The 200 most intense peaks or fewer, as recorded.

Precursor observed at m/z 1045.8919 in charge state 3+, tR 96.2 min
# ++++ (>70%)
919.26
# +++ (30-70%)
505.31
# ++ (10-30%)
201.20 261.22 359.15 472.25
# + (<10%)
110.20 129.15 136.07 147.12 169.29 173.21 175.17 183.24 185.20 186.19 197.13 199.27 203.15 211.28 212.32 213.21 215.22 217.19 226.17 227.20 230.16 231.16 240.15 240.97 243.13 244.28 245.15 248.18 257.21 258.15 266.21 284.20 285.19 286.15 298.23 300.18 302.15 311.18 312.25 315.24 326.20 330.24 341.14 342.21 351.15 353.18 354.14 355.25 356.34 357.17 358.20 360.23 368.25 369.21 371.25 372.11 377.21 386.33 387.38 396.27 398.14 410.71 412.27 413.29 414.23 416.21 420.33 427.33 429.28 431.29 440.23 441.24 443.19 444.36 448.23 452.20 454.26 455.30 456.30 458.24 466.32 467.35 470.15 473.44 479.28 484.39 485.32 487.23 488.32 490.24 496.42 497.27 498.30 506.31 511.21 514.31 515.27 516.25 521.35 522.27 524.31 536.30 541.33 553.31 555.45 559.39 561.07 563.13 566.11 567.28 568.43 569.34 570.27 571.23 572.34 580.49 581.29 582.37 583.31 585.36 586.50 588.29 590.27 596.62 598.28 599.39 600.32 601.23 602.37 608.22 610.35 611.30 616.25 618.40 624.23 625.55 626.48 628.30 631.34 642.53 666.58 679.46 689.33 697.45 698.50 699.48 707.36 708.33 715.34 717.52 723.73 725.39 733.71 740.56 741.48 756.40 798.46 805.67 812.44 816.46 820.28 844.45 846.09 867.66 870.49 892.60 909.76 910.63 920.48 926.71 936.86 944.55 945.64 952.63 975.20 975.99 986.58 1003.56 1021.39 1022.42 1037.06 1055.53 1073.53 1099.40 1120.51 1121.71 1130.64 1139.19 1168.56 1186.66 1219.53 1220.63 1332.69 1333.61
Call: SLTEQGVTQEIIPPYYSVK[+57.0215]EVVLPFNK [0.85] or something unlisted [0.15]
Modifications: carbamidomethylation on K19 | Chemical formula: C145H227N33O44 | Share of listed intensity explained: 31% | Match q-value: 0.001
Fragment annotation: imm(Y) (136.07) | y1 (147.12) | a2 (173.21) | b2 (201.20) | y2 (261.22) | b3 (302.15) | y6²⁺ (359.15) | b4-H2O (413.29) | b4 (431.29) | y4 (505.31) | y4 iso1 (506.31) | b5 (559.39) | b6-H2O (598.28) | b6 (616.25) | y5 (618.40) | b7 (715.34) | y6 (717.52) | y15²⁺ (919.26) | b9 (944.55) | b10 (1073.53) | y9 (1130.64) | b11 (1186.66)

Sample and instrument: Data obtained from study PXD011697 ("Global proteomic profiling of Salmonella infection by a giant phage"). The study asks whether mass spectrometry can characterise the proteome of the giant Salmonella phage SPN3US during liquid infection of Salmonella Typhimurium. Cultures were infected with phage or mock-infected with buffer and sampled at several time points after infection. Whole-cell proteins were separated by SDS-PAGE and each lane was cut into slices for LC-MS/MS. Experimental condition: organism: Salmonella enterica serovar Typhimurium; material: cells; medium: M9CA medium with glucose. Digested with trypsin. Run on Orbitrap Fusion Lumos. Expect fragment mass errors of up to 0.5 m/z.